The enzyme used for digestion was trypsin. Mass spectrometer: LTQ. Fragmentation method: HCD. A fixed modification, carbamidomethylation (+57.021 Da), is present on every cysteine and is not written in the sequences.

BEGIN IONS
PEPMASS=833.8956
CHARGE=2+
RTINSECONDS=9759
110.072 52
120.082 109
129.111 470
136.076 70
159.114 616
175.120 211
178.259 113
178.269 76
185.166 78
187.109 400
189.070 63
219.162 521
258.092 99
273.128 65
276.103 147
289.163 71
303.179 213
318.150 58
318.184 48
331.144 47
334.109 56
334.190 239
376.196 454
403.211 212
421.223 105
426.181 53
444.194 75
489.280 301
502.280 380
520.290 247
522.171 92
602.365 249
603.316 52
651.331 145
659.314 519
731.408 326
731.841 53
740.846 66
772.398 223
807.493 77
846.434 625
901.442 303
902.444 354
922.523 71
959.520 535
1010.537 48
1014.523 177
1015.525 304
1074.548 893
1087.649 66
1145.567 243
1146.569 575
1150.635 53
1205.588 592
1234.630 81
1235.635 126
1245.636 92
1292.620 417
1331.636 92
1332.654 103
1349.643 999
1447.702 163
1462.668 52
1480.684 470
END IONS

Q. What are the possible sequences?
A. SVMGSMDLDELLSNR (0.99)

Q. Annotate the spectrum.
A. 159.11 = a2, 175.12 = y1, 187.11 = b2, 189.07 = internal MG, 258.09 = internal MGS-H2O, 276.10 = internal MGS, 289.16 = y2, 318.15 = b3, 334.11 = internal SMD, 376.20 = y3, 444.19 = b5-H2O, 489.28 = y4, 602.37 = y5, 731.41 = y6, 731.84 = y13-H2O++, 740.85 = y13++, 846.43 = y7, 959.52 = y8, 1074.55 = y9, 1205.59 = y10, 1292.62 = y11, 1331.64 = y12-H2O, 1349.64 = y12, 1462.67 = y13-H2O, 1480.68 = y13

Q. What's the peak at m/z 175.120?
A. m/z 175.120 is identified as y1, representing the last residue (R), charge 1+.

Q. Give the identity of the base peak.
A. The ion y12 gives the peak at m/z 1349.643; it corresponds to the last 12 residues (GSMDLDELLSNR), charge 1+.

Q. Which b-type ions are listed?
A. b2 and b3.